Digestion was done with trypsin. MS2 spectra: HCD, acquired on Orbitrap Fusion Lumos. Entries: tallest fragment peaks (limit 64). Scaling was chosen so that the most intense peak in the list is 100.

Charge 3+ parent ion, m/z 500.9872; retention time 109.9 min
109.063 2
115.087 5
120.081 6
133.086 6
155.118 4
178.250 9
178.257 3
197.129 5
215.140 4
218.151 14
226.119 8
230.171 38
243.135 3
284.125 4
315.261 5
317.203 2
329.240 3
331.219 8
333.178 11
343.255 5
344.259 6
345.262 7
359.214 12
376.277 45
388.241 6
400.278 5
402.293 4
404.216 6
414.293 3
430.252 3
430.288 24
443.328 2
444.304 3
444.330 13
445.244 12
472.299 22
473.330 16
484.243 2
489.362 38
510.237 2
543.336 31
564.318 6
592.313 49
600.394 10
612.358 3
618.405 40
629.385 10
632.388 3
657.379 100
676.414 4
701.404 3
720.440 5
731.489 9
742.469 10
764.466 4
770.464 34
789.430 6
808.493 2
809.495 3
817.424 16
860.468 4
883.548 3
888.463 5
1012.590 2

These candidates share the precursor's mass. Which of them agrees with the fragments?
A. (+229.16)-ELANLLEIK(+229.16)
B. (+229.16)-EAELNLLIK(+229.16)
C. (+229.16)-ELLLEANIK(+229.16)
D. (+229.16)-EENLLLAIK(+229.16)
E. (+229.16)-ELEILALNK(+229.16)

A, i.e. (+229.16)-ELANLLEIK(+229.16). Counting the matched b and y ions gives 11 for A, 5 for B, 5 for C, 4 for D and 3 for E.

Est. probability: 0.99
Peak identities:
mz,ion
215.140,internal LE-CO
230.171,intact tag
243.135,internal LE
331.219,a1
359.214,b1
376.277,y1
444.304,a2
472.299,b2
489.362,y2
543.336,b3
600.394,y3-H2O
618.405,y3
629.385,a4
657.379,b4
731.489,y4
742.469,a5
770.464,b5
883.548,b6
1012.590,b7